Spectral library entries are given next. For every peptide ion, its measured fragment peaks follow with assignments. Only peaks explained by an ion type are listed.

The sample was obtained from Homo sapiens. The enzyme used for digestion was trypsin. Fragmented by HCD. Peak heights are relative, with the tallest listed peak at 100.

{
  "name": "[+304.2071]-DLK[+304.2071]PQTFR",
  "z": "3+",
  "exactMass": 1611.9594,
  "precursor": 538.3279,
  "mz": [112.087,120.081,158.092,175.119,305.215,420.242,483.319,533.327,597.368,631.320,648.344],
  "intensity": [17,30,20,100,72,32,46,17,29,20,46],
  "annotation": ["immonium R-17","immonium F","y1-17","y1","intact tag","b1","b3^2","b2","y7^2","y5-17","y5"]
}
P(correct): 90%

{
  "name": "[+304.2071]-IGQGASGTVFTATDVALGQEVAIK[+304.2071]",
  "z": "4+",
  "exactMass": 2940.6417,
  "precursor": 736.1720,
  "mz": [120.079,145.059,186.085,305.213,418.295,451.316,475.316,564.398,603.375,635.436,660.396,731.431,734.503,818.460,863.541,875.485,958.517,976.529,1048.622,1075.593],
  "intensity": [65,7,10,19,10,100,7,44,11,48,31,31,16,9,8,11,20,16,10,13],
  "annotation": ["immonium F","SG internal","GQ internal","intact tag","b1","y1","b2","y2","b3","y3","b4","b5","y4","b6","y5","b7","b8-18","b8","y7","b9"]
}
P(correct): 99%

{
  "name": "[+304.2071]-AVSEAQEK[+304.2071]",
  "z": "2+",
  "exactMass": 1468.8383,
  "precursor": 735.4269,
  "mz": [305.215,348.256,376.252,451.320,475.320,562.354,580.363,691.395,708.422,726.427,762.432,779.458,890.489,908.499,995.533,1019.534,1094.600],
  "intensity": [60,35,100,80,55,33,46,80,37,9,55,58,47,25,49,37,33],
  "annotation": ["intact tag","a1","b1","y1","b2","b3","y2","b4","y3","precursor-18^2","b5","y4","b6","y5","y6","b7","y7"]
}
P(correct): 99%